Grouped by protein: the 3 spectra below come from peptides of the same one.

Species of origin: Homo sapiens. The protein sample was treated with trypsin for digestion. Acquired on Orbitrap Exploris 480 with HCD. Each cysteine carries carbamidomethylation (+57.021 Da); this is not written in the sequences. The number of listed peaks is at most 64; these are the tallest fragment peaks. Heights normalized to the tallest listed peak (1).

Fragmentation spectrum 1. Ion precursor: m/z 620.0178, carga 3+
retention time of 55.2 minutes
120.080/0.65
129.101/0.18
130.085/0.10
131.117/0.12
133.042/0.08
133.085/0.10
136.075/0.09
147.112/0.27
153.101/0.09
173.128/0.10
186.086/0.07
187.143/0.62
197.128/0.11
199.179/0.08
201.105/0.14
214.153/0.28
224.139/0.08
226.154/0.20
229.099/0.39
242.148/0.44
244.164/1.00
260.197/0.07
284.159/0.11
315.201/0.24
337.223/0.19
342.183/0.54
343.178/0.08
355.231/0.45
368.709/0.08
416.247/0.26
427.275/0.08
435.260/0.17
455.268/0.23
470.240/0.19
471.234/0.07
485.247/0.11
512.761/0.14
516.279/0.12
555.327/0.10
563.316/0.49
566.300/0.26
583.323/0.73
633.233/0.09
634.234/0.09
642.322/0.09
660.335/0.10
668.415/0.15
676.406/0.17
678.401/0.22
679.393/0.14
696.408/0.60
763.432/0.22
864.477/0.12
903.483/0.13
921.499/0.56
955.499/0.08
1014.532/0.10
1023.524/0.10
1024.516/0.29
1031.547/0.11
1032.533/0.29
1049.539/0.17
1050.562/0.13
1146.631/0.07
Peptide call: QLLPMLLQGTSIFTAPK
Est. probability: 0.99
Peak annotations:
  120.080 F immonium
  129.101 y_1-H2O+
  130.085 y_1-NH3+
  147.112 y_1+
  186.086 int. QG
  201.105 int. PM-CO
  214.153 a_2+
  224.139 b_2-H2O+
  226.154 y_2-H2O+
  229.099 int. PM
  242.148 b_2+
  244.164 y_2+
  315.201 y_3+
  337.223 b_3-H2O+
  342.183 int. LPM
  355.231 b_3+
  416.247 y_4+
  435.260 b_4-NH3+
  455.268 int. LLPM
  516.279 y_10-H2O++
  555.327 a_5+
  563.316 y_5+
  566.300 b_5-NH3+
  583.323 b_5+
  668.415 a_6+
  676.406 y_6+
  678.401 b_6-H2O+
  696.408 b_6+
  763.432 y_7+
  864.477 y_8+
  903.483 y_9-H2O+
  921.499 y_9+
  1031.547 y_10-H2O+
  1032.533 y_10-NH3+

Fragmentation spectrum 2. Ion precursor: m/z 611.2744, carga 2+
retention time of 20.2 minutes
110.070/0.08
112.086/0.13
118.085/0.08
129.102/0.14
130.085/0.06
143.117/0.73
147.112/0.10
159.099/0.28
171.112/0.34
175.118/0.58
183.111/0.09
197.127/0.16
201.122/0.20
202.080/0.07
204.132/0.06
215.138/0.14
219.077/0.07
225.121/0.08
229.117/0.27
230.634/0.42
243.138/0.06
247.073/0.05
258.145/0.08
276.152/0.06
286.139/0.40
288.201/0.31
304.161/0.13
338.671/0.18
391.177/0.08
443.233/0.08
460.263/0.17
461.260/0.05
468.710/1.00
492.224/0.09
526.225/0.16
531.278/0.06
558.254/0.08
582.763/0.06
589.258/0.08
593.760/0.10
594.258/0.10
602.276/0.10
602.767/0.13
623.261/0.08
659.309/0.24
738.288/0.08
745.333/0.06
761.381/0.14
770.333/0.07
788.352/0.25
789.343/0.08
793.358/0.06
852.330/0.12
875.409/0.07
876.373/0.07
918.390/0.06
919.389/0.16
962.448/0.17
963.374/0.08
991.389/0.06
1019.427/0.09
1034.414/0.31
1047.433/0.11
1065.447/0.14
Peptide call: GLDMETDRER
Est. probability: 0.99
Peak annotations:
  112.086 R-NH3 immonium
  143.117 a_2+
  171.112 b_2+
  175.118 y_1+
  201.122 int. LD-CO
  219.077 int. DM-CO
  229.117 int. LD
  247.073 int. DM
  258.145 a_3+
  286.139 b_3+
  304.161 y_2+
  338.671 y_5++
  443.233 y_3-NH3+
  460.263 y_3+
  468.710 y_7++
  526.225 y_8++
  558.254 y_4-NH3+
  582.763 y_9++
  602.276 precursor-H2O++
  602.767 precursor-NH3++
  659.309 y_5-NH3+
  788.352 y_6-NH3+
  918.390 b_8+
  919.389 y_7-NH3+
  1034.414 y_8-NH3+
  1047.433 b_9+

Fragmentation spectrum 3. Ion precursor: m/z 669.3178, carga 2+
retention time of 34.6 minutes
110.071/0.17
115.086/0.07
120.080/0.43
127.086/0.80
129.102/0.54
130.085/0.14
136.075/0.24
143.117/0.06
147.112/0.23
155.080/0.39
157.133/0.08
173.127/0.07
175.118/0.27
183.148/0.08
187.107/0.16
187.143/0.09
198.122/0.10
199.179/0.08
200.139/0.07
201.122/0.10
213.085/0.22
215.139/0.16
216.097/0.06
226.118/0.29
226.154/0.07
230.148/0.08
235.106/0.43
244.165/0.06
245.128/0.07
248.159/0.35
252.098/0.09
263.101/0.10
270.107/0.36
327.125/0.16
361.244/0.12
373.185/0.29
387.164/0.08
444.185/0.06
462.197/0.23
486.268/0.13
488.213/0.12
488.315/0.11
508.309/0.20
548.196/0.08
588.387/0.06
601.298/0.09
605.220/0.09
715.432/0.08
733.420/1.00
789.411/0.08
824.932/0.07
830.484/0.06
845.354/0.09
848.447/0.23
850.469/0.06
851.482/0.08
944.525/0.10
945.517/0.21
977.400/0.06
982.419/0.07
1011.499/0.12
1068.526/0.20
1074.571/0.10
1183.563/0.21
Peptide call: GPDGYDPQFITK
Est. probability: 0.99
Peak annotations:
  120.080 F immonium
  127.086 a_2+
  129.102 y_1-H2O+
  130.085 y_1-NH3+
  136.075 Y immonium
  147.112 y_1+
  155.080 b_2+
  187.143 int. IT-CO
  198.122 int. PQ-CO
  213.085 int. PD
  215.139 int. IT
  226.118 int. PQ
  230.148 y_2-H2O+
  248.159 y_2+
  252.098 b_3-H2O+
  270.107 b_3+
  327.125 b_4+
  361.244 y_3+
  373.185 int. PQF
  486.268 int. PQFI
  488.213 int. DPQF
  508.309 y_4+
  548.196 int. PDGYD
  605.220 b_6+
  733.420 y_6+
  848.447 y_7+
  977.400 b_9+
  1011.499 y_8+
  1068.526 y_9+
  1183.563 y_10+

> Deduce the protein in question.
Helicase MOV-10 (MOV10, Q9HCE1).

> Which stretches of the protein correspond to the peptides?
GLDMETDRER (25-34), QLLPMLLQGTSIFTAPK (302-318), GPDGYDPQFITK (716-727).

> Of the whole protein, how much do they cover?
Together they cover 39 out of 1003 residues (4%).